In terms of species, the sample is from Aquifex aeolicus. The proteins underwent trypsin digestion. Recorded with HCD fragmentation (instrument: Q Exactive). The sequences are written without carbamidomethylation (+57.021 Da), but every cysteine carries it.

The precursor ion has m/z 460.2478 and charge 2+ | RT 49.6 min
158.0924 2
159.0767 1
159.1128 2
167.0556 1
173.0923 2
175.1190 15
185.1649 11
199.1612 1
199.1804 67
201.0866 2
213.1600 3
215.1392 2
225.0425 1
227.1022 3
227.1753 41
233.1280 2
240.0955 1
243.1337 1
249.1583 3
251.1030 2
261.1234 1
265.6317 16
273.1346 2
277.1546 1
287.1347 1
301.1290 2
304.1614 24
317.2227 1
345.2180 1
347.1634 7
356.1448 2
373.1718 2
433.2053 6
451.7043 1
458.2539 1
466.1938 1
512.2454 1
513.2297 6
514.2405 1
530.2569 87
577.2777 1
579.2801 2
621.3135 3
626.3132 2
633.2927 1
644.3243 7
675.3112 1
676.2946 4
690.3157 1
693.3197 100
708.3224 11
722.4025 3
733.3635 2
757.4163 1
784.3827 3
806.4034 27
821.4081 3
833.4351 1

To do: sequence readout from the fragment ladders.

Precursor neutral mass is 918.481 Da (m/z 460.2478, charge state 2+).

Here is the y series, read from the C-terminus and starting from water plus a proton (19.018):
y1 175.1190: +156.1012 = R
y2 304.1614: +129.0424 = E
y3 433.2053: +129.0439 = E
y4 530.2569: +97.0516 = P
y5 693.3197: +163.0628 = Y
y6 806.4034: +113.0837 = L/I
From the final y ion to the whole peptide (MH+): 113.08 = L/I

It matches ILYPEER, which is 918.481 Da by calculation. The ladders do not distinguish L from I.

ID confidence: confident
Fragment annotation:
y5 693.3197
y4 530.2569
a2 199.1804
b2 227.1753
y6 806.4034
y2 304.1614
y4^2 265.6317
y1 175.1190
y5^2 347.1634
y3 433.2053
y4-17 513.2297
y5-17 676.2946
int. LY-28 249.1583
int. PE 227.1022
int. PEE 356.1448
int. YP-28 233.1280
y1-17 158.0924
y5-18 675.3112
int. YP 261.1234
y4-18 512.2454
y2-17 287.1347
int. LY 277.1546